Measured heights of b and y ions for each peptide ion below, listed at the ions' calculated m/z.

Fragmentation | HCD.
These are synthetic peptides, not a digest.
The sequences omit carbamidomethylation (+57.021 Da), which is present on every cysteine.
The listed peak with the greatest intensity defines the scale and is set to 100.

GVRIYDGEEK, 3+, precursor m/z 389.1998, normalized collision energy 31
Mz=147.113; RelativeIntensity=35; annotation=y1
Mz=157.097; RelativeIntensity=8; annotation=b2
Mz=276.155; RelativeIntensity=50; annotation=y2
Mz=313.198; RelativeIntensity=100; annotation=b3
Mz=405.198; RelativeIntensity=6; annotation=y3
Mz=426.282; RelativeIntensity=41; annotation=b4
Mz=462.219; RelativeIntensity=67; annotation=y4
Mz=505.251; RelativeIntensity=28; annotation=y8++
Mz=554.785; RelativeIntensity=1; annotation=y9++
Mz=577.246; RelativeIntensity=64; annotation=y5
Mz=589.346; RelativeIntensity=14; annotation=b5
Mz=704.373; RelativeIntensity=9; annotation=b6
Mz=740.310; RelativeIntensity=9; annotation=y6

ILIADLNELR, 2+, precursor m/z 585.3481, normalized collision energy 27
Mz=175.119; RelativeIntensity=3; annotation=y1
Mz=227.175; RelativeIntensity=100; annotation=b2
Mz=288.203; RelativeIntensity=6; annotation=y2
Mz=340.259; RelativeIntensity=14; annotation=b3
Mz=411.297; RelativeIntensity=4; annotation=b4
Mz=417.246; RelativeIntensity=3; annotation=y3
Mz=472.264; RelativeIntensity=17; annotation=y8++
Mz=526.324; RelativeIntensity=4; annotation=b5
Mz=528.806; RelativeIntensity=4; annotation=y9++
Mz=531.289; RelativeIntensity=12; annotation=y4
Mz=644.373; RelativeIntensity=16; annotation=y5
Mz=759.400; RelativeIntensity=38; annotation=y6
Mz=830.437; RelativeIntensity=81; annotation=y7
Mz=943.521; RelativeIntensity=92; annotation=y8
Mz=1056.605; RelativeIntensity=9; annotation=y9

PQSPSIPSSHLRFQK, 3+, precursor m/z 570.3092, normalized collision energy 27
Mz=147.113; RelativeIntensity=5; annotation=y1
Mz=226.119; RelativeIntensity=43; annotation=b2
Mz=313.151; RelativeIntensity=22; annotation=b3
Mz=414.746; RelativeIntensity=3; annotation=y6++
Mz=550.304; RelativeIntensity=30; annotation=y9++
Mz=578.341; RelativeIntensity=3; annotation=y4
Mz=610.320; RelativeIntensity=5; annotation=b6
Mz=650.362; RelativeIntensity=5; annotation=y11++
Mz=698.888; RelativeIntensity=57; annotation=y12++
Mz=742.404; RelativeIntensity=100; annotation=y13++
Mz=781.907; RelativeIntensity=3; annotation=b14++
Mz=806.434; RelativeIntensity=14; annotation=y14++
Mz=828.484; RelativeIntensity=3; annotation=y6
Mz=1099.601; RelativeIntensity=22; annotation=y9

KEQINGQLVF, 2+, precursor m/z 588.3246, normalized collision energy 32
Mz=166.086; RelativeIntensity=59; annotation=y1
Mz=258.145; RelativeIntensity=15; annotation=b2
Mz=265.155; RelativeIntensity=23; annotation=y2
Mz=335.680; RelativeIntensity=13; annotation=b6++
Mz=386.203; RelativeIntensity=8; annotation=b3
Mz=399.709; RelativeIntensity=11; annotation=b7++
Mz=456.251; RelativeIntensity=8; annotation=b8++
Mz=499.287; RelativeIntensity=13; annotation=b4
Mz=506.297; RelativeIntensity=23; annotation=y4
Mz=613.330; RelativeIntensity=8; annotation=b5
Mz=670.352; RelativeIntensity=10; annotation=b6
Mz=798.410; RelativeIntensity=100; annotation=b7
Mz=911.495; RelativeIntensity=97; annotation=b8
Mz=1010.563; RelativeIntensity=11; annotation=b9

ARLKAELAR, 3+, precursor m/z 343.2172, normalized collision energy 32
Mz=175.119; RelativeIntensity=100; annotation=y1
Mz=228.146; RelativeIntensity=68; annotation=b2
Mz=246.156; RelativeIntensity=58; annotation=y2
Mz=270.684; RelativeIntensity=20; annotation=b5++
Mz=335.206; RelativeIntensity=3; annotation=b6++
Mz=341.230; RelativeIntensity=21; annotation=b3
Mz=359.240; RelativeIntensity=81; annotation=y3
Mz=400.753; RelativeIntensity=3; annotation=y7++
Mz=469.325; RelativeIntensity=40; annotation=b4
Mz=488.283; RelativeIntensity=61; annotation=y4
Mz=540.362; RelativeIntensity=7; annotation=b5
Mz=559.320; RelativeIntensity=41; annotation=y5
Mz=669.404; RelativeIntensity=7; annotation=b6
Mz=687.415; RelativeIntensity=3; annotation=y6